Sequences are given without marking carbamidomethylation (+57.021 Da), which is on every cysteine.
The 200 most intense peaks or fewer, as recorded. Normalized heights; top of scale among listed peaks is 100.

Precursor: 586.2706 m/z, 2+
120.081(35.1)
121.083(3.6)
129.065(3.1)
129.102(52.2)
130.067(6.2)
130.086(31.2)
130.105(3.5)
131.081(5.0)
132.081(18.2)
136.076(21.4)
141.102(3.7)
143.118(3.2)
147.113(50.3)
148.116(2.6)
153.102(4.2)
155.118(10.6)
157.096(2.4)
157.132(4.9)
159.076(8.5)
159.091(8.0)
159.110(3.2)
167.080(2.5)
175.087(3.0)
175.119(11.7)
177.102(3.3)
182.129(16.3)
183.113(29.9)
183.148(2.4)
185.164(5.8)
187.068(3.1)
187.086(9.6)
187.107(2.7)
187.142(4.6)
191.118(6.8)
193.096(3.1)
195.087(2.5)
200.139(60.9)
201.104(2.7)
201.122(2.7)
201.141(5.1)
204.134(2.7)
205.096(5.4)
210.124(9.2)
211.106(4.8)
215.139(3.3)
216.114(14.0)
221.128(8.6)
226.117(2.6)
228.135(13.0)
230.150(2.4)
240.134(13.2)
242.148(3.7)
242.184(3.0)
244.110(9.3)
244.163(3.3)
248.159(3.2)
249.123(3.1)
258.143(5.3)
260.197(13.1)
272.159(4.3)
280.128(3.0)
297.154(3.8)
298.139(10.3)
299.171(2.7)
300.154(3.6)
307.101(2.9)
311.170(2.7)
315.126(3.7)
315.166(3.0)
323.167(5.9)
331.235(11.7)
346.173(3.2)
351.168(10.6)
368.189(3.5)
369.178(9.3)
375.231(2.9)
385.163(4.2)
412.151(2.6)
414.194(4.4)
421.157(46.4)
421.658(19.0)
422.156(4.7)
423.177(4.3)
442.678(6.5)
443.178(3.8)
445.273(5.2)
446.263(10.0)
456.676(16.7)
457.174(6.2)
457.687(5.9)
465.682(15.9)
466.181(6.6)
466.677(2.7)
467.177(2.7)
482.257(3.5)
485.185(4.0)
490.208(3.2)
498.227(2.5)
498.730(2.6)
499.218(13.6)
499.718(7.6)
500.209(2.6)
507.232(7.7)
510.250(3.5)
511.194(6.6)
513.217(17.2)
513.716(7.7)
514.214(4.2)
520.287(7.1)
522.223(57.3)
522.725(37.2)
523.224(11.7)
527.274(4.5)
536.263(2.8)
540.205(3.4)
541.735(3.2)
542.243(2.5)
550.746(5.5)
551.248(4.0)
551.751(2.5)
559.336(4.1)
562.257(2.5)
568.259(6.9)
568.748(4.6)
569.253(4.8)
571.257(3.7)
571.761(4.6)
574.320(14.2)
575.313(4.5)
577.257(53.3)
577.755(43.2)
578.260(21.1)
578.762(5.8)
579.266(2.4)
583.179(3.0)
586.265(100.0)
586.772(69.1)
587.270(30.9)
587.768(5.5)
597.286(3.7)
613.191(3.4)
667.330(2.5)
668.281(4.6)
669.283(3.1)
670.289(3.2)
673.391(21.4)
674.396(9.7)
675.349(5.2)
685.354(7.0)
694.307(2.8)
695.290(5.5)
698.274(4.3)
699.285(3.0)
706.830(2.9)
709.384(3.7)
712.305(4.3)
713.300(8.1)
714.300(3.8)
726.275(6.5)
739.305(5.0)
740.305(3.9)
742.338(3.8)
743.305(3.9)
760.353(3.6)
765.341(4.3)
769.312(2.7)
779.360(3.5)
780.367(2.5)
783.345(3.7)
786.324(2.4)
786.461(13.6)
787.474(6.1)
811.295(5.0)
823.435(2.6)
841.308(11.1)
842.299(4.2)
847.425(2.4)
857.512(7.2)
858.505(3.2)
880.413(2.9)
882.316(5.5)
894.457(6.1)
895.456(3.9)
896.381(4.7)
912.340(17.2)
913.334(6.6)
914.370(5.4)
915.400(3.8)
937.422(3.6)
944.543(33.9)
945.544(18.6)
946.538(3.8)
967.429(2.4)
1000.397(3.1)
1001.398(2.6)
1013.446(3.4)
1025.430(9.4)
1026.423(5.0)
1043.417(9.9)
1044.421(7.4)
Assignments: 129.102 y1-H2O | 130.086 y1-NH3 | 130.105 y1-H2O 13C | 131.081 a2 | 147.113 y1 | 148.116 y1 13C | 159.076 b2 | 230.150 a3 | 240.134 b3-H2O | 242.184 y2-H2O | 258.143 b3 | 260.197 y2 | 300.154 int. IDA | 331.235 y3 | 446.263 y4 | 498.227 y9-H2O²⁺ | 498.730 y9-NH3²⁺ | 507.232 y9²⁺ | 541.735 y10-H2O²⁺ | 550.746 y10²⁺ | 551.248 y10²⁺ 13C | 551.751 y10²⁺ 13C2 | 559.336 y5 | 577.257 parent-H2O²⁺ | 577.755 parent-H2O²⁺ 13C | 578.260 parent-H2O²⁺ 13C2 | 578.762 parent-H2O²⁺ 13C3 | 586.265 parent²⁺ | 586.772 parent²⁺ 13C | 587.270 parent²⁺ 13C2 | 587.768 parent²⁺ 13C3 | 613.191 b6 | 694.307 y6-H2O | 695.290 y6-NH3 | 712.305 y6 | 726.275 b7 | 765.341 y7-H2O | 783.345 y7 | 841.308 b8 | 896.381 y8-H2O | 912.340 b9 | 1013.446 y9 | 1025.430 b10
Top candidate: ASVMADIDALK, carrying a calcium ion in place of two protons (+37.947 Da) at an undetermined site
Match probability: 90%

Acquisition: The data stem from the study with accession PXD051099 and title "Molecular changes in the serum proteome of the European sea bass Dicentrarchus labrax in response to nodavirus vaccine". Sample source (organism): Dicentrarchus labrax. Serum proteins run briefly into SDS-PAGE, excised as a single band, trypsin digested; peptides separated by reverse-phase nanoLC (Vanquish Neo) and analysed label-free on an Orbitrap Exploris 480. Experimental condition: material: blood serum. The proteins underwent trypsin digestion. The mass spectrometer was Orbitrap Exploris 480.